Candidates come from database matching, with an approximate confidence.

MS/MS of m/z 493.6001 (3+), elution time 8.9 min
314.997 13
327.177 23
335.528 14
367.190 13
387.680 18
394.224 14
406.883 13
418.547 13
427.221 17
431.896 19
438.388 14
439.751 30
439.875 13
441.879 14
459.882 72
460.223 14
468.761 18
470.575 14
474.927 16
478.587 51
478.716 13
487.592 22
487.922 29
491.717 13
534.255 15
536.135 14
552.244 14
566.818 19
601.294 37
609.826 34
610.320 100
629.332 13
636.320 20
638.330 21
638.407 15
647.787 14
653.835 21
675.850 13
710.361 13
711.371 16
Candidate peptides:
1. RRPENPKPQD(cam)GK - unlikely
Neutral mass: 1477.778 Da
Annotated peaks:
* 601.294 = y(5)
* 439.751 = b(7) 2+
* 487.922 = p-NH3 3+
* 327.177 = b(5) 2+
* 487.592 = p-H2O 3+
* 638.330 = b(10) 2+
* 636.320 = b(5)-NH3
* 711.371 = y(6)-H2O
* 629.332 = b(10)-H2O 2+
* 367.190 = b(6)-NH3 2+

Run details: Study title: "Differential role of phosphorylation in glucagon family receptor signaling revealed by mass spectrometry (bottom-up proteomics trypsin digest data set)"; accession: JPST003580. Source organism: Homo sapiens. Recorded for this sample: strain: FreeStyle 293-F; material: cells; treatment: biotinylated GCGR agonist; dose: 1 µM; time: 10 min. The enzyme used for digestion was trypsin.